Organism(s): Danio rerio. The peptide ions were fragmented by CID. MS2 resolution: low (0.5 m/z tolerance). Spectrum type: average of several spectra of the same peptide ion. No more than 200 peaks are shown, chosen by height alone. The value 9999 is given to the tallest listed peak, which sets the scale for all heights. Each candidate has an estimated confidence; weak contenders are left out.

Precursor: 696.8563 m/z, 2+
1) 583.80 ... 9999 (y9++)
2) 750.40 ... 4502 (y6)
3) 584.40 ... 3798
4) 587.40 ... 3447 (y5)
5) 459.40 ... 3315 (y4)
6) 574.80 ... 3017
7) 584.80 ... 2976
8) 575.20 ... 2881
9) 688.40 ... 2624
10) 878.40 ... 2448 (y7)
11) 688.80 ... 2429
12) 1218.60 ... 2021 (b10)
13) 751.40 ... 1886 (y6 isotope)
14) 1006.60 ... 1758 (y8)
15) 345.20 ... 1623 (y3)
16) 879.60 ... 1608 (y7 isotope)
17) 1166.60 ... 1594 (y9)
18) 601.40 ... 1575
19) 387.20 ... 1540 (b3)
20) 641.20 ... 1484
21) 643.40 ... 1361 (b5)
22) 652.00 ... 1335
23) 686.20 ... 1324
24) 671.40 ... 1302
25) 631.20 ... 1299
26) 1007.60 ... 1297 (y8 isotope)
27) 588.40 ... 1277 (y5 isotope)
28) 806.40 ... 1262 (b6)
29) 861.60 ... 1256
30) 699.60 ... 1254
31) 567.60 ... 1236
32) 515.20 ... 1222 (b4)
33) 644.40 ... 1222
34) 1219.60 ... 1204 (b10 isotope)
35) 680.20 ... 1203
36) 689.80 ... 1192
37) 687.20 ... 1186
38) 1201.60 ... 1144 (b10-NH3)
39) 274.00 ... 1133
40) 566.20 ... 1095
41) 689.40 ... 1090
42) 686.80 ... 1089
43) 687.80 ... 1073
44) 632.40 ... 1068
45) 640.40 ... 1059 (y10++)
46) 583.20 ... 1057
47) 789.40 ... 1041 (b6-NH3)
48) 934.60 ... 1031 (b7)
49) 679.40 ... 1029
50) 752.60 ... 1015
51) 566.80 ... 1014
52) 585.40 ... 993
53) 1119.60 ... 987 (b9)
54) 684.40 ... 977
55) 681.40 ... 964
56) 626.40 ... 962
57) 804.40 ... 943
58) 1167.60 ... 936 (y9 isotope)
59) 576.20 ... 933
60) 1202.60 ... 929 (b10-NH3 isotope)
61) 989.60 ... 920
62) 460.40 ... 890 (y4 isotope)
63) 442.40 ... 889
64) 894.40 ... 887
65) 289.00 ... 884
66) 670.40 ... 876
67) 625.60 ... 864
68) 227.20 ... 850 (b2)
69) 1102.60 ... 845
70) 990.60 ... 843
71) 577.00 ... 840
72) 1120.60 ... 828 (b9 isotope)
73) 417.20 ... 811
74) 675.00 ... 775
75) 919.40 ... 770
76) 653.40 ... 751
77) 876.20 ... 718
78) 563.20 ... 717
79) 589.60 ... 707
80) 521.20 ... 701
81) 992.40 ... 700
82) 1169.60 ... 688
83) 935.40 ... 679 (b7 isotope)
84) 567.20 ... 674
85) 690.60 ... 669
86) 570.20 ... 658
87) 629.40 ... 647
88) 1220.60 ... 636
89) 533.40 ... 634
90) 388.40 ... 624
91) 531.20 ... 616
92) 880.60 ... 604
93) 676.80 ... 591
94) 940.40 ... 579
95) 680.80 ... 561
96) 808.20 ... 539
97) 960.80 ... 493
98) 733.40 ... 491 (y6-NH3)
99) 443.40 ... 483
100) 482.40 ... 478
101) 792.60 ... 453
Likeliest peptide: LIC(+57.02)QQYQNAVR (99%)
Calculated mass: 1391.6980 Da